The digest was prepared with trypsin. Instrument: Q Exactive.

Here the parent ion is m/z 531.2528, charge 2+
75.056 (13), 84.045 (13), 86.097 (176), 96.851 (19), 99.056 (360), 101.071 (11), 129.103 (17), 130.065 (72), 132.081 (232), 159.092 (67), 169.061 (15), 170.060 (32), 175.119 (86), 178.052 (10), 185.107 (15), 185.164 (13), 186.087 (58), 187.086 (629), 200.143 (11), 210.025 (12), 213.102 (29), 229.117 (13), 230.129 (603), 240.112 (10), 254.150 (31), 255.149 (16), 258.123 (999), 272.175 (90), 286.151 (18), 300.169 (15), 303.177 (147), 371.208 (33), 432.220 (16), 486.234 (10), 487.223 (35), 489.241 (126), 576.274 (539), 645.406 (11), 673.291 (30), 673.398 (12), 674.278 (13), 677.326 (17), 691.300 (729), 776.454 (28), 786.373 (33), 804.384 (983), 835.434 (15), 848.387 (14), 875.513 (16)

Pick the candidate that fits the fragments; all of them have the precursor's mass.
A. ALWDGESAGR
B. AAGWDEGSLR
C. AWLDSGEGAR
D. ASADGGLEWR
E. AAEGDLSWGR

C, peptide AWLDSGEGAR.

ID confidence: 99%
Annotation:
  175.119 y1
  303.177 y3
  432.220 y4
  489.241 y5
  576.274 y6
  691.300 y7
  804.384 y8
  258.123 b2
  371.208 b3
  486.234 b4
  286.151 y3-NH3
  673.291 y7-H2O
  674.278 y7-NH3
  786.373 y8-H2O
  487.223 y9-NH3++
  240.112 b2-H2O
  230.129 a2
  229.117 internal-LD
  272.175 internal-WL-CO
  300.169 internal-WL
  84.045 Imm-E-H2O
  86.097 Imm-L/I
  159.092 Imm-W